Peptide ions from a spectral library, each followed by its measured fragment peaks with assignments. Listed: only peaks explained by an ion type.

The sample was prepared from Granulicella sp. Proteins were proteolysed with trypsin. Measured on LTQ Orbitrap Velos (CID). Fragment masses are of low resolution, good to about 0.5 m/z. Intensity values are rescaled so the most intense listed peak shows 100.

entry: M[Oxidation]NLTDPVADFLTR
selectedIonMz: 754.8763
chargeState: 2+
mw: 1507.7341
mass_to_charge: [262.1, 375.2, 459.2, 476.1, 536.4, 537.4, 573.2, 591.2, 592.3, 651.3, 722.5, 723.4, 770.3, 787.3, 918.5, 919.5, 973.5, 1033.5, 1034.6, 1134.5, 1135.6, 1247.8, 1248.8]
rel_int: [8, 29, 4, 11, 16, 4, 14, 29, 6, 8, 26, 10, 4, 8, 100, 38, 6, 39, 16, 60, 31, 6, 3]
annotation: ["b2", "b3", "b4-NH3", "b4", "y4", "y4 iso1", "b5-H2O", "b5", "b5 iso1", "y5", "y6", "y6 iso1", "b7-NH3", "b7", "y8", "y8 iso1", "b9", "y9", "y9 iso1", "y10", "y10 iso1", "y11", "y11 iso1"]
Certainty: 0.99

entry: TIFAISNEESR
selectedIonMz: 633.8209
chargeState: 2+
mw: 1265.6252
mass_to_charge: [187.1, 215.0, 262.1, 362.2, 373.2, 391.2, 415.2, 433.1, 434.2, 502.3, 520.2, 526.8, 528.3, 529.3, 546.3, 547.4, 615.4, 616.3, 703.2, 721.3, 722.3, 817.4, 834.4, 835.4, 876.4, 877.4, 905.5, 906.4, 1005.4, 1006.5, 1052.5, 1053.5, 1092.6]
rel_int: [4, 7, 5, 10, 3, 10, 13, 26, 2, 4, 7, 80, 18, 5, 21, 6, 13, 24, 4, 100, 20, 3, 39, 9, 7, 2, 24, 10, 10, 3, 53, 18, 2]
annotation: ["a2", "b2", "y2", "b3", "y3-H2O", "y3", "b4-H2O", "b4", "b4 iso1", "y4-H2O", "y4", "y9 2+", "b5-H2O", "b5-H2O iso1", "b5", "b5 iso1", "b6-H2O", "y5-H2O or b6-NH3", "y6-H2O", "y6", "y6 iso1", "y7-NH3", "y7", "y7 iso1", "b8", "b8 iso1", "y8", "y8 iso1", "b9", "b9 iso1", "y9", "y9 iso1", "b10"]
Certainty: 0.99

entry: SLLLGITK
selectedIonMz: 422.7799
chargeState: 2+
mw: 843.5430
mass_to_charge: [173.1, 201.0, 248.1, 314.1, 322.8, 361.2, 413.6, 531.4, 532.4, 597.3, 644.4, 645.4, 698.4]
rel_int: [27, 24, 4, 15, 4, 1, 9, 27, 4, 2, 100, 19, 1]
annotation: ["a2", "b2", "y2", "b3", "y6 2+", "y3", "prec-H2O 2+", "y5", "y5 iso1", "b6", "y6", "y6 iso1", "b7"]
Certainty: 0.99

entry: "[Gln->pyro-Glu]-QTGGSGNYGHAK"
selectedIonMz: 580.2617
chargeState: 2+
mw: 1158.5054
mass_to_charge: [218.1, 355.3, 386.2, 396.2, 412.2, 413.4, 414.3, 417.2, 445.9, 454.1, 474.5, 571.4, 672.3, 729.4, 746.5, 747.4, 748.4, 749.4, 805.4, 942.4, 1013.5, 1014.5]
rel_int: [7, 6, 3, 3, 20, 5, 10, 5, 11, 4, 16, 100, 5, 7, 24, 8, 16, 4, 3, 17, 5, 4]
annotation: ["y2", "y3", "a5", "b5-H2O", "y4", "y4 iso1", "b5", "y8 2+", "y9 2+", "b6-NH3", "y10 2+", "prec-H2O 2+", "y6-NH3", "y7-NH3", "y7", "y7 iso1", "b8", "b8 iso1", "b9", "b10", "b11", "b11 iso1"]
Certainty: 0.99